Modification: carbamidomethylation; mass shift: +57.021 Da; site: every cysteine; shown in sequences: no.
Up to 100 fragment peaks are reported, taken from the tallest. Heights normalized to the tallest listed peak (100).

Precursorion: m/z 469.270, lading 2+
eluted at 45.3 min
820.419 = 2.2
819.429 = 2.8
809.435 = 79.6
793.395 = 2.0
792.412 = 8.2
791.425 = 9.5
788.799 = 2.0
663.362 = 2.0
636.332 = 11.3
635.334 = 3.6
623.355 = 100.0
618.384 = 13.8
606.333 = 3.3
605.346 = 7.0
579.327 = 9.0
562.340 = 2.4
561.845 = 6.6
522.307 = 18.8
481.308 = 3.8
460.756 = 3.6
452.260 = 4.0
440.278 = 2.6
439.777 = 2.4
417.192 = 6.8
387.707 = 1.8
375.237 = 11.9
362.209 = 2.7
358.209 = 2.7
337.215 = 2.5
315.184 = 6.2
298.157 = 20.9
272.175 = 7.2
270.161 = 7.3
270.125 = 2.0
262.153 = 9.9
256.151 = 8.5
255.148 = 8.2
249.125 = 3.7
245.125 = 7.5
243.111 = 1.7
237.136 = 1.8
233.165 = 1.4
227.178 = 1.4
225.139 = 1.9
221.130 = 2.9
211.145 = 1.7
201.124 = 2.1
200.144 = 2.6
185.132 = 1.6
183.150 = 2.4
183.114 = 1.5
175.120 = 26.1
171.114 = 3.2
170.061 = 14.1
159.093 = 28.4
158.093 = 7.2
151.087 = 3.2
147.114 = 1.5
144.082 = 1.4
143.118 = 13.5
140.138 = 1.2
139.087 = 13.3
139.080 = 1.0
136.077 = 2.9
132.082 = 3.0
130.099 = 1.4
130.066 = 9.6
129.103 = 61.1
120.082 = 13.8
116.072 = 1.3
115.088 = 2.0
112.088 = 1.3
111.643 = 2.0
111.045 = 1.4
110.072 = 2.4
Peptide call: KWTFLSR (confidence 99%)
Formula: C45H68N12O10
Calculated monoisotopic mass: 936.5181 Da
Explained intensity: 58%
Bonds covered: 6 of 6
Source protein: Brevican core protein (BCAN, Q96GW7)
Location: 78-84
Neutral mass: 936.525 Da
Order not fixed by the main ion series: none
Ion assignments: 112.088 immonium R-NH3, 120.082 immonium F, 158.093 y1-NH3, 159.093 immonium W, 175.120 y1, 183.114 internal LS-H2O, 201.124 internal LS, 221.130 internal TF-CO, 245.125 y2-NH3, 249.125 internal TF, 262.153 y2, 298.157 b2-NH3, 315.184 b2, 358.209 y3-NH3, 362.209 internal TFL, 375.237 y3, 460.756 parent-NH3++, 522.307 y4, 605.346 y5-H2O, 606.333 y5-NH3, 623.355 y5, 791.425 y6-H2O, 792.412 y6-NH3, 809.435 y6

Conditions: Sampled organism(s): Homo sapiens. Fragmentation by HCD.